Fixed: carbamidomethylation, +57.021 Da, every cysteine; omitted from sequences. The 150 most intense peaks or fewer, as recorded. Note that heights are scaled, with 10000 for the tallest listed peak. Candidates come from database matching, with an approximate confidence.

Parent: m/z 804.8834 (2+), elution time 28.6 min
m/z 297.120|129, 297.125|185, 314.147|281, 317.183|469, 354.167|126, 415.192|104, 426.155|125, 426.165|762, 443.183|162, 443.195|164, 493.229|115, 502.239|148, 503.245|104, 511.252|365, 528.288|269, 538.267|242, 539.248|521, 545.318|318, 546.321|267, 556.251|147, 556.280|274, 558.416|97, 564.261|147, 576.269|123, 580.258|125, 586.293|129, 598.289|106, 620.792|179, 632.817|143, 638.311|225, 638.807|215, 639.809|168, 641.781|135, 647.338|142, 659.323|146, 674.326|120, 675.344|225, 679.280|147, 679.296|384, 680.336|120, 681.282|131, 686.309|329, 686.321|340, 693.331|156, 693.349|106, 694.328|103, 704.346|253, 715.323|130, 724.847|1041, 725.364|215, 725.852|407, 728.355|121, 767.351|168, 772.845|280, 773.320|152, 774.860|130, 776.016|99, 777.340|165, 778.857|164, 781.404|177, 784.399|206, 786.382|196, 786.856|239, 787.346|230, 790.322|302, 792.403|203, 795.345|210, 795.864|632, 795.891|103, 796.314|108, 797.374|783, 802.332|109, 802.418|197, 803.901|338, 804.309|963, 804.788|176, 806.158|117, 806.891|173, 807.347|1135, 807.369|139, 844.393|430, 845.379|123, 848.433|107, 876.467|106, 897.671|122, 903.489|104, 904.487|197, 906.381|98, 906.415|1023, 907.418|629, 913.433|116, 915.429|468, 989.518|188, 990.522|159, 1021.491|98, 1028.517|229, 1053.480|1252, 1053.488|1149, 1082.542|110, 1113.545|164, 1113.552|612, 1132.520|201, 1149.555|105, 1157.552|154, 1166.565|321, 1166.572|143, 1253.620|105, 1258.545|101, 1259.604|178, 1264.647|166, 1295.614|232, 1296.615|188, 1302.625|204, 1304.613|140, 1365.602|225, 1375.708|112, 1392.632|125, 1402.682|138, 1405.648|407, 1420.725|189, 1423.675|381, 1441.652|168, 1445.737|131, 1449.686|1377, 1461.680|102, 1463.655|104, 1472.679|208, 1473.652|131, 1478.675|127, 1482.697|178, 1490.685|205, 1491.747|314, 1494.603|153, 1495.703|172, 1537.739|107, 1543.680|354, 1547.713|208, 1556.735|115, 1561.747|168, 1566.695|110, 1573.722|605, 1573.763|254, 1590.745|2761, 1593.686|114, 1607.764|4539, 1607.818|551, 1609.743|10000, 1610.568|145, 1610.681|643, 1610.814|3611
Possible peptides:
* QGQEIFVQDNESSK | near certain
Modifications: none | Theoretical neutral mass: 1607.7427 Da | Precursor mass error: +5.9 ppm | Explained intensity: 18% | Bond coverage: 8 of 13 | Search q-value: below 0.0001 | Source protein: N-acetylmuramoyl-L-alanine amidase (D1632_06280, A0A3M7LB26) | Protein positions: 113-126 | Species: Chryseobacterium nematophagum | Order not fixed by the main ion series: Q1-G2, N10-K14
Explained peaks:
297.120	b3-NH3
314.147	b3
415.192	a4
426.165	b4-NH3
443.183	b4
538.267	b5-H2O
539.248	b5-NH3
556.280	b5
564.261	y5
679.296	y6
686.309	b6-NH3
784.399	b7-H2O
790.322	y7-NH3
795.864	precursor-H2O++
802.418	b7
807.347	y7
906.415	y8
907.418	y8 iso1
913.433	b8-NH3
1053.488	y9
1149.555	y10-NH3
1166.572	y10
1295.614	y11
1296.615	y11 iso1
1405.648	y12-H2O
1423.675	y12
1463.655	y13-NH3

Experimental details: organism=Chryseobacterium nematophagum. Sample conditions: material: culture supernatant (secreted proteins); time: overnight culture; extract: TCA precipitation. Enzyme used for proteolysis: trypsin. The experiment used timsTOF HT as its mass spectrometer.